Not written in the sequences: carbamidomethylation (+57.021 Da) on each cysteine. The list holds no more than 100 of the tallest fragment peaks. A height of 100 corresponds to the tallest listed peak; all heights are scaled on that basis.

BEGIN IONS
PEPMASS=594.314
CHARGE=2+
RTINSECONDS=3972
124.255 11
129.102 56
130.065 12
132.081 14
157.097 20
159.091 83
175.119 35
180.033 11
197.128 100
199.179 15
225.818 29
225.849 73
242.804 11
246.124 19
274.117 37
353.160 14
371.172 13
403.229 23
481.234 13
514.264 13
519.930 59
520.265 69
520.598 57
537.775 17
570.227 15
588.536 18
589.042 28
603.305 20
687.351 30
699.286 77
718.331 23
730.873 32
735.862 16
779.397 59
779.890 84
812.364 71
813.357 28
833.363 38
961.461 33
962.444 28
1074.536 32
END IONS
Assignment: IIKDDAEVER
Match probability: 0.99
Backbone bonds with an ion: 7 of 9 | Precursor neutral mass: 1186.613 Da
Identified fragments: 175.119 [y1], 199.179 [a2], 403.229 [y3], 481.234 [y8^2+], 514.264 [y4-18], 537.775 [y9^2+], 603.305 [y5], 718.331 [y6], 833.363 [y7], 961.461 [y8], 1074.536 [y9]

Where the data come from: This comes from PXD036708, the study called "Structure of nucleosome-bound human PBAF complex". Organism: Homo sapiens. Conditions of this sample: strain: Expi293F; material: purified recombinant PBAF complex bound to acetylated nucleosome; treatment: DSS cross-linking with ADP-BeF3. Digested with trypsin. Instrument: Q Exactive (fragmentation by HCD).